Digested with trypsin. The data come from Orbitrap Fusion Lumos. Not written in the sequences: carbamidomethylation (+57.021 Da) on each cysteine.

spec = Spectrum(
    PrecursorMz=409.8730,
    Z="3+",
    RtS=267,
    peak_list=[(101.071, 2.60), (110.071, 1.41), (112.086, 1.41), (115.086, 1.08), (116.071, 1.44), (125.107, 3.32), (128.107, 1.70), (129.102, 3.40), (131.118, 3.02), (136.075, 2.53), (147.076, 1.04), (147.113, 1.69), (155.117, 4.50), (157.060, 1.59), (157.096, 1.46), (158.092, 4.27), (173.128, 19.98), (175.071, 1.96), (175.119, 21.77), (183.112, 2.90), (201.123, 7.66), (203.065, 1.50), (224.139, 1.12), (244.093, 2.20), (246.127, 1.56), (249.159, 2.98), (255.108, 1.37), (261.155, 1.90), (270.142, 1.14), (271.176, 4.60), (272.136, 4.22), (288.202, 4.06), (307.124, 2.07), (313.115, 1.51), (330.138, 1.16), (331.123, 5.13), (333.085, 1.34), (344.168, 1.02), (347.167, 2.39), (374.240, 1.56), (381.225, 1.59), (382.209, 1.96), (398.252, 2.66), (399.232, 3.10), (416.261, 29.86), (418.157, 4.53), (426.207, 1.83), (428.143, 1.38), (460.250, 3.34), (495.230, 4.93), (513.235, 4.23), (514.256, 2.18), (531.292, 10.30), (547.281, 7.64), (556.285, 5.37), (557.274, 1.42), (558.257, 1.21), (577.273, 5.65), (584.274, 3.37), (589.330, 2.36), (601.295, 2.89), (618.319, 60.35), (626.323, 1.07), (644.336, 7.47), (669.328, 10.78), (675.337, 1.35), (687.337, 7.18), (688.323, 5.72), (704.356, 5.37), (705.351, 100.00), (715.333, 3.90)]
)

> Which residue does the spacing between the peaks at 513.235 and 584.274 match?
The spacing of 71.039 matches alanine (A), whose residue mass is 71.037.

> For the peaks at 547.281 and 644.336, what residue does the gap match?
Delta = 97.055; match: proline (P) (residue mass 97.053).

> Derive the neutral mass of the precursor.
1226.597 Da, where the mass equals 3 times (m/z − 1.00728).

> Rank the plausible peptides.
RDPGSAPSLGDR
Assignment confidence: secure, 99%

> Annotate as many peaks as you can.
112.086 imm(R-NH3), 158.092 y1-NH3, 175.119 y1, 255.108 b2-NH3, 272.136 b2, 330.138 y3-NH3, 347.167 y3, 426.207 b4, 460.250 y4, 495.230 b5-H2O, 513.235 b5, 547.281 y5, 556.285 a6, 584.274 b6, 626.323 y6-H2O, 644.336 y6

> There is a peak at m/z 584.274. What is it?
m/z: 584.274 | Ion: b6 | Description: the first 6 residues (RDPGSA), charge 1+